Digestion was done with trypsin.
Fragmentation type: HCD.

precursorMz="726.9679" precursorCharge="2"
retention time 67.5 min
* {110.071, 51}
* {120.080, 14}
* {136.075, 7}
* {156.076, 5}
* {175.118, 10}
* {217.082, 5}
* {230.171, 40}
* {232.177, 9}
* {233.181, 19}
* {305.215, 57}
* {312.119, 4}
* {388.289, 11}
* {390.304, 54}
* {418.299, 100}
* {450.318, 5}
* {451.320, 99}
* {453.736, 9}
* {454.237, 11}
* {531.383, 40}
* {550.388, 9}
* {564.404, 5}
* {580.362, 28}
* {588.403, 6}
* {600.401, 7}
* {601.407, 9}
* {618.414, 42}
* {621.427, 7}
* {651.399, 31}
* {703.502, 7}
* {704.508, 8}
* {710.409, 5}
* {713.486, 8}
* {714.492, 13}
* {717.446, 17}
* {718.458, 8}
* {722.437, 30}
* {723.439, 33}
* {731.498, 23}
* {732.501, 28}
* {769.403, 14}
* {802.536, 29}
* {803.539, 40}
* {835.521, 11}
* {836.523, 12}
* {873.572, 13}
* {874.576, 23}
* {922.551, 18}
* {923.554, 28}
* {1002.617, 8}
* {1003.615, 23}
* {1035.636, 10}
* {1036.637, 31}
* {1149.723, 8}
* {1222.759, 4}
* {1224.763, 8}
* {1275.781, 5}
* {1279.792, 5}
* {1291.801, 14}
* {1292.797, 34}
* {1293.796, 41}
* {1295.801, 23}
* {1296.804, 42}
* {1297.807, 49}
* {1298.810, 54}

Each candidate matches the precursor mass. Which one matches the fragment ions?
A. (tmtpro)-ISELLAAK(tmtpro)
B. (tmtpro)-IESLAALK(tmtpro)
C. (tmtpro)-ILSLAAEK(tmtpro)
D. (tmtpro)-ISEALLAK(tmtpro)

Final answer: C, (tmtpro)-ILSLAAEK(tmtpro).

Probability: 99%
Fragment assignments: y(1) at 451.320; y(2) at 580.362; y(3) at 651.399; y(4) at 722.437; y(5) at 835.521; y(6) at 922.551; y(7) at 1035.636; b(1) at 418.299; b(2) at 531.383; b(3) at 618.414; b(4) at 731.498; b(5) at 802.536; b(6) at 873.572; b(7) at 1002.617; b(3)-H2O at 600.401; b(4)-H2O at 713.486; a(1) at 390.304; a(4) at 703.502; p-NH3(2+) at 718.458; whole tag at 305.215